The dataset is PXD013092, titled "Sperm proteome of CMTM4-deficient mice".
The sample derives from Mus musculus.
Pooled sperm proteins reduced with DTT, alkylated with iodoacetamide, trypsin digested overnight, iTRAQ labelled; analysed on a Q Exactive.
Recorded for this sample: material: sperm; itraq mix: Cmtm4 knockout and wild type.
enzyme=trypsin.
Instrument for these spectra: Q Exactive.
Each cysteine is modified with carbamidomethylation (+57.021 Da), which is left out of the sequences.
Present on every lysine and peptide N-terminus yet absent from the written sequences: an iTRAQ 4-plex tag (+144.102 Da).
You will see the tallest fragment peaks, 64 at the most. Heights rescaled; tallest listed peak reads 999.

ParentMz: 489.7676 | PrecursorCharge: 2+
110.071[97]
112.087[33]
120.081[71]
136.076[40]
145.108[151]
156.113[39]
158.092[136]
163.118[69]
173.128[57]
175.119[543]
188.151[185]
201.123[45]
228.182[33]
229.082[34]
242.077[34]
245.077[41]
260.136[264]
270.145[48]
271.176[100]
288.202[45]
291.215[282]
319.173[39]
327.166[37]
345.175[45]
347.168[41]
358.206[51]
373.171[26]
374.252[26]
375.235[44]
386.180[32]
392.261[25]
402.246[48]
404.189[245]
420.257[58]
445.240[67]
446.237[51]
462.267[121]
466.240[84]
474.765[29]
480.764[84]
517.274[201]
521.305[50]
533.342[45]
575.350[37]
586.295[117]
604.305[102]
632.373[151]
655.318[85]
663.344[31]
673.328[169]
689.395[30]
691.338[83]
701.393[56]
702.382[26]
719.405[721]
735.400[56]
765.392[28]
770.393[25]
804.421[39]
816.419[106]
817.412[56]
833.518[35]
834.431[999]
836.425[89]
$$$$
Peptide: DSGSSLIR
How sure: 0.55
Lower-ranked matches: DSGSLSIR [0.45]
Observed mass: 977.521 Da
Peak assignments under the best match: 112.087 = immonium R-NH3, 145.108 = cleaved tag, 158.092 = y1-NH3, 173.128 = int SL-CO, 175.119 = y1, 201.123 = int SL, 260.136 = b1, 271.176 = y2-NH3, 288.202 = y2, 319.173 = a2, 345.175 = int GSSL, 347.168 = b2, 386.180 = b3-H2O, 404.189 = b3, 480.764 = p-H2O^2+, 575.350 = y5, 632.373 = y6, 663.344 = a6, 673.328 = b6-H2O, 691.338 = b6, 701.393 = y7-H2O, 702.382 = y7-NH3, 719.405 = y7, 804.421 = b7